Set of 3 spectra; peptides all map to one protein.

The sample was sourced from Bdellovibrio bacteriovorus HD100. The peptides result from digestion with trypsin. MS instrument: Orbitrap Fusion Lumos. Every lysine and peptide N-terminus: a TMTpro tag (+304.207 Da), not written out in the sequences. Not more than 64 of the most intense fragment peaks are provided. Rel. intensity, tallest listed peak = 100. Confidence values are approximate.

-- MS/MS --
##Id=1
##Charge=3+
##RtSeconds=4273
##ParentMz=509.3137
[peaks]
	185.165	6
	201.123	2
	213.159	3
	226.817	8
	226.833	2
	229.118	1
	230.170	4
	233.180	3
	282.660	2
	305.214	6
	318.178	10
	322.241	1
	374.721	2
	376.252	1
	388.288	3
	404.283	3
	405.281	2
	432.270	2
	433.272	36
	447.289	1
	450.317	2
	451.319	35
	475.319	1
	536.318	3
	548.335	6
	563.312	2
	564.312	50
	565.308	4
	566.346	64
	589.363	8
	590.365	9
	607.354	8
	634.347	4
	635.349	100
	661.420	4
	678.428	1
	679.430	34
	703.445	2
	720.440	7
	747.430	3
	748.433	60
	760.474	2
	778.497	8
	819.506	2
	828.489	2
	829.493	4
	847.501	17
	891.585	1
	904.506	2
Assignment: QMAIVLDK (confidence 99%)
Ions assigned: b3 (635.349) | y2 (566.346) | b4 (748.433) | b2 (564.312) | b1 (433.272) | y1 (451.319) | y3 (679.430) | b5 (847.501) | a3 (607.354) | y4 (778.497) | a4 (720.440) | y2-H2O (548.335) | whole tag (305.214) | int(IV-CO) (185.165) | y3-H2O (661.420) | b5-H2O (829.493) | a2 (536.318) | int(IV) (213.159) | a5 (819.506) | int(LD-CO) (201.123) | a1 (405.281) | y5 (891.585) | int(LD) (229.118)

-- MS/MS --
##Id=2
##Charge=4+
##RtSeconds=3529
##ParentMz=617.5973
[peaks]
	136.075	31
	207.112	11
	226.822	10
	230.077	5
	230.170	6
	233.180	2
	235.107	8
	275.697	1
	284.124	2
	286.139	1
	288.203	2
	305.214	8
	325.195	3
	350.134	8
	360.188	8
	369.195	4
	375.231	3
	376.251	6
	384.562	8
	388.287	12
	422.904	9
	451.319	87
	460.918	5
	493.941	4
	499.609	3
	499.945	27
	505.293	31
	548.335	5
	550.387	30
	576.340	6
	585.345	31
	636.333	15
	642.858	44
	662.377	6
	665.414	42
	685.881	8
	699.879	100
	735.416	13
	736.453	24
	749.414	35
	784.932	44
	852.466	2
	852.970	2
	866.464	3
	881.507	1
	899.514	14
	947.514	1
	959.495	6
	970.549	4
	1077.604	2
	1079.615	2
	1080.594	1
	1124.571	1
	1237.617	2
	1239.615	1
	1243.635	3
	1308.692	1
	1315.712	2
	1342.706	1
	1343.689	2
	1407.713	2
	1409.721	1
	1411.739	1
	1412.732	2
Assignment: AEMTKDNVAYADVK (confidence 99%)
Ions assigned: b7 2+ (699.879) | y1 (451.319) | b6 2+ (642.858) | b9 2+ (784.932) | y3 (665.414) | b8 2+ (749.414) | b2 (505.293) | b5 2+ (585.345) | Imm-Y (136.075) | y2 (550.387) | y4 (736.453) | b3 (636.333) | y5 (899.514) | int(AY-CO) (207.112) | whole tag (305.214) | int(AY) (235.107) | int(YAD) (350.134) | b1 (376.251) | b5-H2O 2+ (576.340) | b12 2+ (959.495) | int(KDN) (662.377) | int(DN) (230.077) | int(KD) (548.335) | y6 (970.549) | b10 2+ (866.464) | y5-H2O (881.507) | y2 2+ (275.697) | int(ADV) (286.139)

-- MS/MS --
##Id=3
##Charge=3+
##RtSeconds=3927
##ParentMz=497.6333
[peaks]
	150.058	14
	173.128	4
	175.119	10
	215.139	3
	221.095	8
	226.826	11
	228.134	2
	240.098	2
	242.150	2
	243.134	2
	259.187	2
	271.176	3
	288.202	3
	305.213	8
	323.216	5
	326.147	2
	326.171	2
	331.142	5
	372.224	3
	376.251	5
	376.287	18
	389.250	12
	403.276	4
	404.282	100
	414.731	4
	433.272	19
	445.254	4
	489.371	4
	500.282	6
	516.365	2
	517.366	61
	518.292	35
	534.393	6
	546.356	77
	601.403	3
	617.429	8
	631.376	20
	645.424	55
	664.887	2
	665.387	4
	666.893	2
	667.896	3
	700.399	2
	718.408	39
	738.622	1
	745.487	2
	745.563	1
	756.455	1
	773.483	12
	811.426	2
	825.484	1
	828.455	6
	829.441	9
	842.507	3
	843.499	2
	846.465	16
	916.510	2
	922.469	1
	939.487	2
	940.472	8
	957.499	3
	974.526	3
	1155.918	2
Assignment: VIQQSIETIR (confidence 99%)
Ions assigned: b1 (404.282) | b2 (517.366) | b3 (645.424) | y6 (718.408) | y4 (518.292) | y5 (631.376) | a1 (376.287) | y7 (846.465) | y3 (389.250) | b4 (773.483) | y1 (175.119) | y7-NH3 (829.441) | a3 (617.429) | whole tag (305.213) | y7-H2O (828.455) | y4-H2O (500.282) | a2 (489.371) | y7-H2O 2+ (414.731) | y2-NH3 (271.176) | y8-NH3 (957.499) | y3-NH3 (372.224) | b5-H2O (842.507) | int(TI) (215.139) | y2 (288.202) | y8 (974.526) | int(IQ) (242.150) | y6-H2O (700.399) | a4 (745.487) | int(IE) (243.134) | b4-NH3 (756.455)

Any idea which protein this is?
Protein translocase subunit SecD (secD, Q6MKZ2).

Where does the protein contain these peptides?
AEMTKDNVAYADVK (76-89), VIQQSIETIR (149-158), QMAIVLDK (326-333).

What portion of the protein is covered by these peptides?
Residues covered: 32; residues in the protein: 564; coverage: 6%.